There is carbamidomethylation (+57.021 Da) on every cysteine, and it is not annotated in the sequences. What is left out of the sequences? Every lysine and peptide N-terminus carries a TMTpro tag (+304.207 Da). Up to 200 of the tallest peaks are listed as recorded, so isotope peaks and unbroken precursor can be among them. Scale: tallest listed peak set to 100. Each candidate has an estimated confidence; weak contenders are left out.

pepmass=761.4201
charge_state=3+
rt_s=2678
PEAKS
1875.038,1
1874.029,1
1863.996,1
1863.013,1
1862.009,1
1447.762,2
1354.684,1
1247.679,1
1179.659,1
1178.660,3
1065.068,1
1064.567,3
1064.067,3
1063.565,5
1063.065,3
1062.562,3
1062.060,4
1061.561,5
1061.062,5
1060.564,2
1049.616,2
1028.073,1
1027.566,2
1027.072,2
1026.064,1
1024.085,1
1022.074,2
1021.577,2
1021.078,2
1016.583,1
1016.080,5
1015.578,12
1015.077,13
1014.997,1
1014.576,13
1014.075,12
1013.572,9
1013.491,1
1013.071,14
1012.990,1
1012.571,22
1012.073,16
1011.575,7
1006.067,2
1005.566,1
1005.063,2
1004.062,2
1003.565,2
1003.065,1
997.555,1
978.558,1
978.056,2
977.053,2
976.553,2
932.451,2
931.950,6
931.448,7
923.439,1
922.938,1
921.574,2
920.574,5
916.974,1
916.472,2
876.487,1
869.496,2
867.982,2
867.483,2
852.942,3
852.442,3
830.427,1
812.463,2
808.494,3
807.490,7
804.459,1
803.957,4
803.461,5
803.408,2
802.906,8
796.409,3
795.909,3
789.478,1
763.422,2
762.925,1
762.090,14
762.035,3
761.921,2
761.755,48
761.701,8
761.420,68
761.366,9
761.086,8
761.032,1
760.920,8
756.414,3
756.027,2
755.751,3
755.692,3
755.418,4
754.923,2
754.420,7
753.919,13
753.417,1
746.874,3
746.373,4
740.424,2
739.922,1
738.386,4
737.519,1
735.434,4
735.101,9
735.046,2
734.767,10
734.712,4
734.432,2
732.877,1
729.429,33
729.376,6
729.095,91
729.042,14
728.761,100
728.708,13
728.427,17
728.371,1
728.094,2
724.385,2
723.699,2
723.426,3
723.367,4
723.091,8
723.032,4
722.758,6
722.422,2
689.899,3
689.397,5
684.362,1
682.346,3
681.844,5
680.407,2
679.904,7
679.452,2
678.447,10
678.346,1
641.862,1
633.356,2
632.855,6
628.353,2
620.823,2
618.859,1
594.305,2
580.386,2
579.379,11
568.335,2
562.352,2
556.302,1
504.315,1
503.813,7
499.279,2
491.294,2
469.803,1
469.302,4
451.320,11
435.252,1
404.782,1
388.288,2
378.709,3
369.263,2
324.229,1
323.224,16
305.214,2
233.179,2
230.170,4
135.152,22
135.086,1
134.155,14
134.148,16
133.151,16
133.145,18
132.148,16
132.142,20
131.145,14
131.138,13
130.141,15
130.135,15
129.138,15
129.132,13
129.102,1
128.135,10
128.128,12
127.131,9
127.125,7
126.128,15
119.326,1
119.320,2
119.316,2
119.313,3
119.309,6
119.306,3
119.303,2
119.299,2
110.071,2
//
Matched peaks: 126.13 is tag reporter, 127.13 is tag reporter, 127.13 is tag reporter, 128.13 is tag reporter, 128.14 is tag reporter, 129.13 is tag reporter, 129.14 is tag reporter, 130.14 is tag reporter, 130.14 is tag reporter, 131.14 is tag reporter, 131.15 is tag reporter, 132.14 is tag reporter, 132.15 is tag reporter, 133.15 is tag reporter, 133.15 is tag reporter, 134.15 is tag reporter, 134.16 is tag reporter, 135.15 is tag reporter, 305.21 is whole tag, 369.26 is b1++, 404.78 is b2++, 451.32 is y1, 469.30 is b3++, 469.80 is b3++ M+1, 503.81 is b4-H3PO4++, 504.32 is b4-H3PO4++ M+1, 562.35 is y2-NH3, 568.34 is b5-H3PO4++, 579.38 is y2, 580.39 is y2 M+1, 632.86 is b6-H3PO4++, 633.36 is b6-H3PO4++ M+1, 678.45 is y3, 679.45 is y3 M+1, 681.84 is b6++, 682.35 is b6++ M+1, 689.40 is b7-H3PO4++, 689.90 is b7-H3PO4++ M+1, 724.39 is y10-H3PO4++, 728.76 is parent-H3PO4+++, 729.10 is parent-H3PO4+++ M+1, 729.43 is parent-H3PO4+++ M+2, 737.52 is b1, 738.39 is b7++, 753.92 is b8-H3PO4++, 754.42 is b8-H3PO4++ M+1, 754.92 is b8-H3PO4++ M+2, 761.42 is parent+++, 761.76 is parent+++ M+1, 762.09 is parent+++ M+2, 789.48 is y4-H2O, 802.91 is b8++, 803.41 is b8++ M+1, 803.46 is b9-H3PO4++, 803.96 is b9-H3PO4++ M+1, 804.46 is b9-H3PO4++ M+2, 807.49 is y4, 808.49 is y4 M+1, 852.44 is b9++, 852.94 is b9++ M+1, 867.48 is b10-H3PO4++, 867.98 is b10-H3PO4++ M+1, 916.47 is b10++, 916.97 is b10++ M+1, 920.57 is y5, 921.57 is y5 M+1, 1049.62 is y6, 1178.66 is y7, 1179.66 is y7 M+1, 1247.68 is y8-H3PO4, 1447.76 is y10-H3PO4
First choice: KAES(+79.97)EELEVQK
Confidence in the match: confident, 99%
Other contenders: none found
Mods: phosphorylation on S4 | Molecular formula: C78[13C]21H168N17[15N]6O34P | Theoretical neutral mass: 2281.2388 Da | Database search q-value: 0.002

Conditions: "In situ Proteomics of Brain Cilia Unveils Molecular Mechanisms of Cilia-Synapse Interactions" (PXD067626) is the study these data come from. Organism: Mus musculus. Sample conditions: extract: streptavidin-enriched biotinylated proteins. Digestion protease: trypsin. For these spectra the fragmentation method was HCD.